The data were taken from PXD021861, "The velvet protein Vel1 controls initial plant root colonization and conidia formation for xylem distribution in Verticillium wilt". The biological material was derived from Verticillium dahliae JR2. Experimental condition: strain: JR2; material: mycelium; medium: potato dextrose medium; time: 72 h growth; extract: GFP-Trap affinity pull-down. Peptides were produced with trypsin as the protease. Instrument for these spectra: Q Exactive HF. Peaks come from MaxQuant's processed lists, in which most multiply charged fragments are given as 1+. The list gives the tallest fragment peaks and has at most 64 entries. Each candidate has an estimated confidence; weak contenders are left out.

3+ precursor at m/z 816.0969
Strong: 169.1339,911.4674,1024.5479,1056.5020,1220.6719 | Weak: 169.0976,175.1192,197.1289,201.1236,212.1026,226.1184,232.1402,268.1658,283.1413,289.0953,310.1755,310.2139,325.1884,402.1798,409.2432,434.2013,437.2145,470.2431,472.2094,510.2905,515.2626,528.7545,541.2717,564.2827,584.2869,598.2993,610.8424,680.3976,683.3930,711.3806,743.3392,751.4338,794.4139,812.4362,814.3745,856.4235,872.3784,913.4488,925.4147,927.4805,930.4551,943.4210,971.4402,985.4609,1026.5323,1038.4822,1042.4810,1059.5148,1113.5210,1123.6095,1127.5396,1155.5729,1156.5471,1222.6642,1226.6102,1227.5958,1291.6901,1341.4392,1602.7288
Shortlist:
* IPKEC[+57.0215]DLEAVAPVLC[+57.0215]AGITVYK	confident, 99%
Elemental formula: C109H180N26O33S2; Precursor error: +1.7 ppm; Explained intensity: 67%; Source protein: alcohol dehydrogenase (BJF96_g4110, A0A2J8CIU0); Observed mass: 2445.269 Da
Interpreted peaks:
310.1755 y_2
409.2432 y_3
510.2905 y_4
680.3976 y_6
751.4338 y_7
911.4674 y_8
1024.5479 y_9
1123.6095 y_10
1220.6719 y_11
610.8424 y_11^2
1291.6901 y_12
743.3392 b_6
856.4235 b_7
985.4609 b_8
1056.5020 b_9
528.7545 b_9^2
1155.5729 b_10
1226.6102 b_11
1038.4822 b_9-H2O
169.0976 AP internal
169.1339 PV-CO internal
197.1289 PV internal
201.1236 TV internal
268.1658 VAP internal
289.0953 C[+57.0215]AG internal
310.2139 PVL internal
402.1798 LC[+57.0215]AG internal
470.2431 PVLC[+57.0215] internal
598.2993 PVLC[+57.0215]AG internal